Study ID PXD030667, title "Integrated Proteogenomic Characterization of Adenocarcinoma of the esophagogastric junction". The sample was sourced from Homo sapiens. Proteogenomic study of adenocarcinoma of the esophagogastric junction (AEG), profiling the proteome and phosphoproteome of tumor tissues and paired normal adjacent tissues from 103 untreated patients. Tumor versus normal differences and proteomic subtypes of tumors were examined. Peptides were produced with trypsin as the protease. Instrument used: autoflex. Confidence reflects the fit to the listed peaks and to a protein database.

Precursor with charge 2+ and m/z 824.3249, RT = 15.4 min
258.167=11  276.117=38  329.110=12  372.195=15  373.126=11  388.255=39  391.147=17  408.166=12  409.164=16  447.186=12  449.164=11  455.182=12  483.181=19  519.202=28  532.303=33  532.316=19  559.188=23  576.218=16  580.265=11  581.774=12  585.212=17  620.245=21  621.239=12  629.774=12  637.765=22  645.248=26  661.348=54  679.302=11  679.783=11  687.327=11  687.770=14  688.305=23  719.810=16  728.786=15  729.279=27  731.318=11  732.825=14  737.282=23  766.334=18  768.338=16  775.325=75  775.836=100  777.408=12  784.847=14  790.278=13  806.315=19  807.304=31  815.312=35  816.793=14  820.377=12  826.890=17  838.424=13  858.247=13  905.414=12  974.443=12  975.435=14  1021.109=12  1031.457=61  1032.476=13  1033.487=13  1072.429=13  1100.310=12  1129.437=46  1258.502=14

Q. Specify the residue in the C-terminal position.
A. Residue: lysine (K).

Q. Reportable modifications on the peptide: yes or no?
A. Yes - phosphorylation on S7.

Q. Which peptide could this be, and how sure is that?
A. SSTDQGS[+79.9663]DEEGSLQK, 99%

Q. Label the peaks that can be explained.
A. 276.117: b3; 373.126: b4-H2O; 388.255: y3; 391.147: b4; 519.202: b5; 532.303: y5; 559.188: b6-NH3; 576.218: b6; 580.265: y11-H3PO4^2; 620.245: y11-H2O^2; 637.765: y12-H3PO4^2; 645.248: b7-H3PO4; 661.348: y6; 688.305: y13-H3PO4^2; 728.786: y13-NH3^2; 737.282: y13^2; 775.325: prec-H3PO4^2; 815.312: prec-H2O^2; 858.247: b8; 905.414: y8; 974.443: y9-H3PO4; 1031.457: y10-H3PO4; 1072.429: y9; 1129.437: y10